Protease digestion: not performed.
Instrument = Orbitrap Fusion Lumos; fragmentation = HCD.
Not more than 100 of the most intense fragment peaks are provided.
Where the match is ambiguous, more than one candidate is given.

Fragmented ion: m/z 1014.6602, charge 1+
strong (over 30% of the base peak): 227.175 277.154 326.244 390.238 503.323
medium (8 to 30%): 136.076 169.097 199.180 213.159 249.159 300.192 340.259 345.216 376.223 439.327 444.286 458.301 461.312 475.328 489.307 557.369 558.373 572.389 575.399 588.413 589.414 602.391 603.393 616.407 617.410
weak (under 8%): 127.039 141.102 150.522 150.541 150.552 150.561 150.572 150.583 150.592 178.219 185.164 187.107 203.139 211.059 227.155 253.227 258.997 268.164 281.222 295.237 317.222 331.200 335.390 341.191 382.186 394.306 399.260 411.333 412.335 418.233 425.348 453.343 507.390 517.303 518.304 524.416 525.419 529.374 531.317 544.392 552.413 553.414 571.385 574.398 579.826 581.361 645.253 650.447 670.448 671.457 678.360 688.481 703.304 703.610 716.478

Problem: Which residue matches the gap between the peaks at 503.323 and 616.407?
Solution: With a residue mass of 113.084, leucine or isoleucine (L/I) matches the gap of 113.084.

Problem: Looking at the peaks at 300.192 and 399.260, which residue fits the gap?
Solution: They sit 99.068 apart, and that matches valine (V) (residue mass 99.068).

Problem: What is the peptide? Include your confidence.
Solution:
* LLYLLVPAL	99%

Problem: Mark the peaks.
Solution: 136.08 [Y immonium]; 199.18 [a2]; 203.14 [y2]; 227.18 [b2]; 268.16 [VPA internal]; 300.19 [y3]; 326.24 [LLV internal]; 390.24 [b3]; 399.26 [y4]; 475.33 [a4]; 489.31 [YLLV internal]; 503.32 [b4]; 588.41 [a5]; 616.41 [b5]

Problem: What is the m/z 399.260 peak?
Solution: mz=399.260; ion=y4; description=the last 4 residues (VPAL), charge 1+